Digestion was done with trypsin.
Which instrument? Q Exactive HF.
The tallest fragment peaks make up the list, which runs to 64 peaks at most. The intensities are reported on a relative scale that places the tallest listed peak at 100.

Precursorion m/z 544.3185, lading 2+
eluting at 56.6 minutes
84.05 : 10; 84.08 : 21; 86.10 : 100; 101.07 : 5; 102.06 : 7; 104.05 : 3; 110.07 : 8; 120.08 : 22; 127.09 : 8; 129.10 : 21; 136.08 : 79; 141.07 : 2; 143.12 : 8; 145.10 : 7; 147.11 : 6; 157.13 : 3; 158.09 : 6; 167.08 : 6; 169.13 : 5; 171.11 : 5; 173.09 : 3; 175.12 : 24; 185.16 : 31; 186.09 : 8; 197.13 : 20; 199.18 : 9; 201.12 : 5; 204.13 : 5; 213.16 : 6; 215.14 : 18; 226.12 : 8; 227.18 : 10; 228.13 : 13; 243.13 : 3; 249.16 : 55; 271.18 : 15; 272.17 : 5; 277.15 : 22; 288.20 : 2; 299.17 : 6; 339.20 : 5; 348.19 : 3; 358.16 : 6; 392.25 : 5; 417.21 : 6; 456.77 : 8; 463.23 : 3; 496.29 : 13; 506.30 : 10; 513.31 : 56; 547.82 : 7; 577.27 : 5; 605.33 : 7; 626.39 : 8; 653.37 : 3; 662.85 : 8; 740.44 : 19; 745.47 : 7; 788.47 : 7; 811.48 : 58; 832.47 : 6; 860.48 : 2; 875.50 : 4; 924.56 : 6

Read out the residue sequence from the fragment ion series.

The precursor sits at m/z 544.3185 with charge 2+, so the neutral mass is 1086.622 Da.

With water plus a proton (19.018) as the starting point, the y ladder from the C-terminus reads:
y1 175.12: +156.10 = R
y2 288.20: +113.08 = L/I
y4 513.31: +225.11 = possibly P + Q (order not shown)
y5 626.39: +113.08 = L/I
y6 740.44: +114.05 = N
y7 811.48: +71.04 = A
y8 924.56: +113.08 = L/I
End of the y ladder to MH+: 163.07 = Y

Beginning at a proton (1.007), read the b ions from the N-terminus:
b2 277.15: +276.14 = possibly L/I + Y (order not shown)
b3 348.19: +71.04 = A

Combined: YLANL<225.11>LR. These steps give only the mass of each gap. L is written for L/I.

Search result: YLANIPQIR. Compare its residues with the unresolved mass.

PQ weighs 225.111, for the gap of 225.11.
Peptide mass: 1086.619 Da (calculated).

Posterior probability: 0.99
Assignments: immonium Q-NH3 84.05, immonium L/I 86.10, immonium Q 101.07, immonium Y 136.08, y1-NH3 158.09, y1 175.12, int(AN) 186.09, int(PQ) 226.12, int(NI) 228.13, a2 249.16, y2-NH3 271.18, b2 277.15, y2 288.20, int(LAN) 299.17, int(IPQ) 339.20, b3 348.19, y4-NH3 496.29, y4 513.31, y5 626.39, y6 740.44, y7 811.48, y8 924.56